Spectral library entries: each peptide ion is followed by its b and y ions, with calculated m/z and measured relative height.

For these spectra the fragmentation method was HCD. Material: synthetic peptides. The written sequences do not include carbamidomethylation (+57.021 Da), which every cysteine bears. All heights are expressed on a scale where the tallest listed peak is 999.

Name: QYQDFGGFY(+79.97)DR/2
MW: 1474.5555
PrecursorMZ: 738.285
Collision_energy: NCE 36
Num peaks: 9
175.119 569 y1+
290.146 100 y2+
292.129 190 b2+
533.176 140 y3+
680.244 120 y4+
737.265 470 y5+
794.287 999 y6+
941.355 599 y7+
1056.382 410 y8+

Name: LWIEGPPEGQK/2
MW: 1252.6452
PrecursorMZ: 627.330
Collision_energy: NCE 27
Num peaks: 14
147.113 20 y1+
300.171 999 b2+
332.193 40 y3+
413.255 130 b3+
477.748 50 y9++
542.297 60 b4+
558.288 20 y5+
570.788 60 y10++
599.319 40 b5+
655.341 300 y6+
712.362 589 y7+
841.405 609 y8+
954.489 939 y9+
1140.568 30 y10+

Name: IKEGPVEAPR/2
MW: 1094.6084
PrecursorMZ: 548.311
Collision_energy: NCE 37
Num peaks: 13
175.119 50 y1+
242.186 110 b2+
272.172 60 y2+
334.690 20 y6++
343.209 160 y3+
371.229 100 b3+
472.251 80 y4+
491.769 300 y9++
571.320 30 y5+
668.373 210 y6+
725.394 689 y7+
854.437 999 y8+
982.532 60 y9+

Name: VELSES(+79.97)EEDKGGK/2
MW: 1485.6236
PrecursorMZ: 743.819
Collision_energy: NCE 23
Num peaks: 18
204.134 60 y2+
229.118 370 b2+
261.156 150 y3+
342.202 200 b3+
389.251 280 y4+
429.234 90 b4+
504.278 70 y5+
573.222 140 y10++
629.764 999 y11++
633.320 80 y6+
694.285 220 y12++
762.363 70 y7+
929.361 150 y8+
1058.404 90 y9+
1098.387 190 b9+
1145.436 230 y10+
1226.482 80 b10+
1258.520 180 y11+

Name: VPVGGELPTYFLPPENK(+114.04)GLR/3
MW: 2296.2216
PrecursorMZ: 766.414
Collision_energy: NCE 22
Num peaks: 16
197.128 20 b2+
296.197 10 b3+
512.780 999 y8++
569.322 60 y9++
642.857 10 y10++
652.366 40 b7+
823.438 20 y13++
850.467 40 b9+
927.501 130 y7+
1001.523 40 y17++
1013.530 220 b10+
1024.553 759 y8+
1051.057 20 y18++
1137.637 30 y9+
1160.599 240 b11+
1273.683 230 b12+

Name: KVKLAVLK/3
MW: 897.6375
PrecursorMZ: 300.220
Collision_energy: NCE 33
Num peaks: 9
147.113 999 y1+
228.171 222 b2+
260.197 888 y2+
336.244 28 y6++
359.265 194 y3+
430.302 277 y4+
540.387 28 b5+
543.386 194 y5+
671.481 111 y6+

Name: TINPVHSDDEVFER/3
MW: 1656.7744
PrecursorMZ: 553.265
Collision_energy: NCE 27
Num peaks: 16
175.119 10 y1+
215.139 180 b2+
329.182 30 b3+
451.230 50 y3+
550.298 20 y4+
567.247 160 y9++
616.781 50 y10++
665.307 320 y11++
679.341 20 y5+
722.329 999 y12++
778.871 30 y13++
794.368 20 y6+
909.395 30 y7+
996.427 110 y8+
1133.486 130 y9+
1232.554 10 y10+

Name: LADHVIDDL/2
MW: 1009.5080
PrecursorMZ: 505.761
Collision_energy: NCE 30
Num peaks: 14
132.102 969 y1+
185.128 150 b2+
247.129 400 y2+
300.155 40 b3+
362.156 90 y3+
382.701 90 b7++
437.214 350 b4+
440.214 180 b8++
536.283 969 b5+
649.367 400 b6+
764.394 470 b7+
826.394 60 y7+
879.421 999 b8+
897.431 100 y8+

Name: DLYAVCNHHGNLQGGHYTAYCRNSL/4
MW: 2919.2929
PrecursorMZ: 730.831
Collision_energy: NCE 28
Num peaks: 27
110.071 76 imm(H)
132.102 25 y1+
229.118 316 b2+
392.182 177 b3+
463.219 101 b4+
562.287 25 b5+
591.934 25 b16+++
641.275 25 b11++
642.793 38 y10++
649.309 51 y5+
695.654 25 y18+++
699.815 51 y12++
733.668 38 y19+++
787.012 291 y20+++
812.372 101 y6+
818.868 25 b15++
820.034 493 y21+++
843.714 835 y22+++
883.409 164 y7+
887.397 38 b16++
898.068 999 y23+++
905.918 139 y16++
974.448 139 y17++
984.457 215 y8+
1042.977 51 y18++
1147.520 101 y9+
1398.622 13 y12+

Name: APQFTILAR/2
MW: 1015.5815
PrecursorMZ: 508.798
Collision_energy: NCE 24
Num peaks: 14
169.097 130 b2+
175.119 30 y1+
246.156 50 y2+
297.156 60 b3+
359.240 90 y3+
424.753 70 y7++
444.224 60 b4+
472.324 90 y4+
473.279 999 y8++
545.272 20 b5+
573.372 210 y5+
720.440 340 y6+
848.499 270 y7+
945.552 10 y8+

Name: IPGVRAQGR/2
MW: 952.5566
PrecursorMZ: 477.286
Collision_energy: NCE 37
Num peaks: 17
175.119 215 y1+
211.144 46 b2+
232.140 46 y2+
268.166 15 b3+
294.172 31 y5++
343.706 31 y6++
360.199 31 y3+
372.217 46 y7++
390.230 15 b8++
420.744 999 y8++
431.236 184 y4+
523.335 31 b5+
587.337 46 y5+
722.431 15 b7+
743.427 46 y7+
779.452 77 b8+
840.480 61 y8+

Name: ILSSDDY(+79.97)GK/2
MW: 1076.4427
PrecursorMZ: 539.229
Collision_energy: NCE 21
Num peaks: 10
227.175 410 b2+
314.207 50 b3+
426.145 40 y7++
447.164 10 y3+
482.687 60 y8++
562.191 20 y4+
677.218 40 y5+
764.250 90 y6+
851.282 999 y7+
964.366 100 y8+

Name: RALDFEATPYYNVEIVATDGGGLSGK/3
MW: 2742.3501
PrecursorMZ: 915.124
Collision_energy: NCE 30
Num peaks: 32
147.113 30 y1+
204.134 100 y2+
291.166 220 y3+
404.250 60 y4+
452.730 20 b8++
456.257 140 b4+
461.272 70 y5+
501.256 10 b9++
518.293 80 y6+
575.315 380 y7+
582.788 70 b10++
603.325 70 b5+
664.320 110 b11++
690.342 310 y8+
721.341 180 b12++
732.367 160 b6+
770.875 390 b13++
791.389 539 y9+
803.405 230 b7+
835.396 150 b14++
862.427 809 y10+
904.452 999 b8+
961.495 639 y11+
1074.579 300 y12+
1164.568 320 b10+
1203.622 330 y13+
1302.690 60 y14+
1327.632 200 b11+
1416.733 30 y15+
1441.675 150 b12+
1540.743 30 b13+
1669.786 70 b14+